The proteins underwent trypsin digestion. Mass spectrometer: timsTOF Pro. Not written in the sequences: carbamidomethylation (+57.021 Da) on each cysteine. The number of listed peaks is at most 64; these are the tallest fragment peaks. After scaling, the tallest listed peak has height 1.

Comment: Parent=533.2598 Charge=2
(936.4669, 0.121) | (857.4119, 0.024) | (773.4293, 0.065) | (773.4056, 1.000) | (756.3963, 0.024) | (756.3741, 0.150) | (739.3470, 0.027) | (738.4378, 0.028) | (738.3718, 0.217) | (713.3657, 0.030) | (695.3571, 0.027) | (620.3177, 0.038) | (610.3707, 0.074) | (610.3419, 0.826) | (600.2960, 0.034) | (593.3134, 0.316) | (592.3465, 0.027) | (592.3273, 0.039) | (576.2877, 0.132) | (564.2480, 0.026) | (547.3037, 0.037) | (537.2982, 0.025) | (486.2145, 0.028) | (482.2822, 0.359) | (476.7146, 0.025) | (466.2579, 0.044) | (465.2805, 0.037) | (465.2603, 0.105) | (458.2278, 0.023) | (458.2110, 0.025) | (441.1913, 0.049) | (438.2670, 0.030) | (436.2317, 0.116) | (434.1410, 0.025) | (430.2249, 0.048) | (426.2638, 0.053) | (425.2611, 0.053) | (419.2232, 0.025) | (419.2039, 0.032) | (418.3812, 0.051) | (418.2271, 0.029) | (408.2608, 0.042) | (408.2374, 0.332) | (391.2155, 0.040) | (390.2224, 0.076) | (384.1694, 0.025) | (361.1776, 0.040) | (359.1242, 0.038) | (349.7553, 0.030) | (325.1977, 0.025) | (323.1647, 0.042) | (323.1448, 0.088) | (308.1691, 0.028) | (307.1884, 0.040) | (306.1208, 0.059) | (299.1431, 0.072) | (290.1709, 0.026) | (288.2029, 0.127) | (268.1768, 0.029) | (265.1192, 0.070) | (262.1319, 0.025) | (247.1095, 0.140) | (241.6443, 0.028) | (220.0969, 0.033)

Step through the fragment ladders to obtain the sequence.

The precursor ion (m/z 533.2598, charge 2+) has a neutral mass of 1064.505 Da.

The y ladder begins at 19.018 (water plus a proton) and is read from the C-terminus:
y2 288.2029: +269.1851 = maybe L/I + R; order not shown
y3 425.2611: +137.0582 = H
y4 482.2822: +57.0211 = G
y5 610.3419: +128.0597 = Q
y6 773.4056: +163.0637 = Y
y7 936.4669: +163.0613 = Y
Remainder from the last y ion to MH+: 129.05 = E

Together the steps give EYYQGH<gap 269.1851>, with each open stretch written as its mass.

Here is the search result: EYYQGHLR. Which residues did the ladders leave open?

269.1851: LR, 269.185 by calculation
Calculated mass 1064.504 Da; observed 1064.505 Da.

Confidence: confident
Fragment matches: 773.4056 -> y6 | 610.3419 -> y5 | 482.2822 -> y4 | 408.2374 -> y3-17 | 593.3134 -> y5-17 | 756.3741 -> y6-17 | 288.2029 -> y2 | 936.4669 -> y7 | 436.2317 -> QGHL internal | 465.2603 -> y4-17 | 323.1448 -> QGH internal | 265.1192 -> a2 | 425.2611 -> y3 | 241.6443 -> y4^2 | 308.1691 -> GHL internal